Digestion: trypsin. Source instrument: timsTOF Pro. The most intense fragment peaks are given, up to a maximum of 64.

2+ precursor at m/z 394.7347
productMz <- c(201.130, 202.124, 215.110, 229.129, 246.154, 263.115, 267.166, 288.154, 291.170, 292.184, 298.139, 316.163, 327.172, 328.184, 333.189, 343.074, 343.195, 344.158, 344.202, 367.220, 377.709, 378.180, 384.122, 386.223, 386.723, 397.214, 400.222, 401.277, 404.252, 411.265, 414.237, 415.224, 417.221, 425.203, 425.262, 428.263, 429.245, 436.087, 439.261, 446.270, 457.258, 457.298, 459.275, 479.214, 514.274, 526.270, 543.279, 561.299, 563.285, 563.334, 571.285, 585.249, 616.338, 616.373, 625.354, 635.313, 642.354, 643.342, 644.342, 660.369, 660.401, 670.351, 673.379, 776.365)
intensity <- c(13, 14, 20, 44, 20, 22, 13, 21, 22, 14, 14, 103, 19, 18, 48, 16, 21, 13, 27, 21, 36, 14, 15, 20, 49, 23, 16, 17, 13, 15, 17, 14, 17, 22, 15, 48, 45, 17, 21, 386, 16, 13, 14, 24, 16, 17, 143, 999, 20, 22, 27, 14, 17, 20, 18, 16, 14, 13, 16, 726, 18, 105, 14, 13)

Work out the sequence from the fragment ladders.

Precursor record: m/z 394.7347 | charge 2+ | neutral mass 787.455 Da.

From a start of water plus a proton (19.018), the y ions read from the C-terminal end:
y2 246.154: +227.136 = possibly A + R, or L/I + N, or Q + V (order not shown)
y3 333.189: +87.035 = S
y4 446.270: +113.081 = L/I
y5 561.299: +115.029 = D
y6 660.369: +99.070 = V
Remaining mass between the last y ion and MH+: 128.09 = K

That gives KVDLS{227.136}; these steps do not settle the rest. L = Leu or Ile.

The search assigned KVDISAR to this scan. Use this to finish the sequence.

AR accounts for the 227.136 gap (calc. 227.138).
Its calculated mass is 787.455 Da, and the precursor gives 787.455.

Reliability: very high
Identified fragments: 229.129 is y(2)-NH3; 246.154 is y(2); 316.163 is y(3)-NH3; 328.184 is internal VDI; 333.189 is y(3); 343.195 is b(3); 386.223 is p-NH3²⁺; 428.263 is y(4)-H2O; 429.245 is y(4)-NH3; 439.261 is b(4)-NH3; 446.270 is y(4); 543.279 is y(5)-H2O; 561.299 is y(5); 642.354 is y(6)-H2O; 643.342 is y(6)-NH3; 660.369 is y(6)